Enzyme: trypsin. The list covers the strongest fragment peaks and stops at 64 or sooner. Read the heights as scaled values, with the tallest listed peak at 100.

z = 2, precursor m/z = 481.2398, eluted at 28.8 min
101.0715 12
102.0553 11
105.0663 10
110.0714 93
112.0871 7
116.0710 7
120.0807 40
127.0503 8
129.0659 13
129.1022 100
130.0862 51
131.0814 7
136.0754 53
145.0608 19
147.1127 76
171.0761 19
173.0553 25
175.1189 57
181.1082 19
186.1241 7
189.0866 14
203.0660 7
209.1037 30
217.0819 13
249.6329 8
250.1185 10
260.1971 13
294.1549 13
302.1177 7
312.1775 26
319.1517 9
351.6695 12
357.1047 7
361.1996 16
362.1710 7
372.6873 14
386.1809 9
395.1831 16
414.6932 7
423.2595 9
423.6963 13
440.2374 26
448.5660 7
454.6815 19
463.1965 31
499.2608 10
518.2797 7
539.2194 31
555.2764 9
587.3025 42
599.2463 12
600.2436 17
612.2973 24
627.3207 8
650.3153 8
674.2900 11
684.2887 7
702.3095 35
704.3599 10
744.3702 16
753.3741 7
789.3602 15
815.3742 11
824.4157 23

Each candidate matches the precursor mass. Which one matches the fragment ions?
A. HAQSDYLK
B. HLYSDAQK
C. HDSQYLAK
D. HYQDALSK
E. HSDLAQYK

A fits best.

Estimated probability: 0.99
Peak assignments: 101.07 = Q immonium, 110.07 = H immonium, 129.10 = y1-H2O, 130.09 = y1-NH3, 136.08 = Y immonium, 147.11 = y1, 181.11 = a2, 209.10 = b2, 260.20 = y2, 319.15 = b3-H2O, 423.26 = y3, 539.22 = b5, 753.37 = y6, 815.37 = b7, 824.42 = y7